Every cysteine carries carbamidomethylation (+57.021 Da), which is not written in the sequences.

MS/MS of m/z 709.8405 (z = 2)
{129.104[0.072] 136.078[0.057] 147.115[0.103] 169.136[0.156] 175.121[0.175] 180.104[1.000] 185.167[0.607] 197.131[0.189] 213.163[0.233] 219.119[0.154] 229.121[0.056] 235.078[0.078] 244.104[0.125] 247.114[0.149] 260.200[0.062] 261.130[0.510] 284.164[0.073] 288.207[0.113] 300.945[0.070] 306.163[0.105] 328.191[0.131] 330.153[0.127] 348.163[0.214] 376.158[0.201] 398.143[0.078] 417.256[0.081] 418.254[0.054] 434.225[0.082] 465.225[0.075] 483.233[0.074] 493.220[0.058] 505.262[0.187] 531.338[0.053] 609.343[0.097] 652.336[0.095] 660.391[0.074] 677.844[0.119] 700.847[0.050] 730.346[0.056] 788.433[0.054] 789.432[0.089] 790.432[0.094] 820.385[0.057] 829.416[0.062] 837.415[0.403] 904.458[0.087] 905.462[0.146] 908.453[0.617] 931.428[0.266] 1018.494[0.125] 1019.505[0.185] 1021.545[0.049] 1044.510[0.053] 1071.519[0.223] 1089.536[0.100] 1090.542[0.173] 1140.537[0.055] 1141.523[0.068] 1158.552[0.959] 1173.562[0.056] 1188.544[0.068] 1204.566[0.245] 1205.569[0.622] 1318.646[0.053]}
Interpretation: IM(+15.99)SYAQGFAQMR - weak; or LM(+15.99)SYAQGFAQMR - weak
The sequence fits with Ile and with Leu.
Precursor neutral mass: 1417.666 Da
Peak identities for the first candidate: imm. Y (136.078), y1 (175.121), b2-CH4SO (197.131), b2 (261.130), b3-CH4SO (284.164), y2 (306.163), b3-H2O (330.153), b3 (348.163), internal M(+15.99)SY (398.143), y3 (434.225), b4-H2O (493.220), y4 (505.262), y5 (652.336), precursor-CH4SO^2 (677.844), y7-NH3 (820.385), y7 (837.415), y8 (908.453), y9 (1071.519), y10-H2O (1140.537), y10-NH3 (1141.523), y10 (1158.552)
Looks chimeric with: M(+15.99)VEIPDEEWQK (2+, m/z 710.33): y1 (147.115), b2 (247.114), b3 (376.158), y7 (931.428), y8 (1044.510), y9 (1173.562)

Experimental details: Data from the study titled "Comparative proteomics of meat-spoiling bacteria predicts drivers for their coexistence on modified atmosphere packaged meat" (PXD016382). Conditions of this sample: material: bacterial cells; medium: meat simulation medium; time: exponential growth phase. Proteolytic enzyme: trypsin. The fragmentation method was HCD, and the measurements were made on Q Exactive HF-X.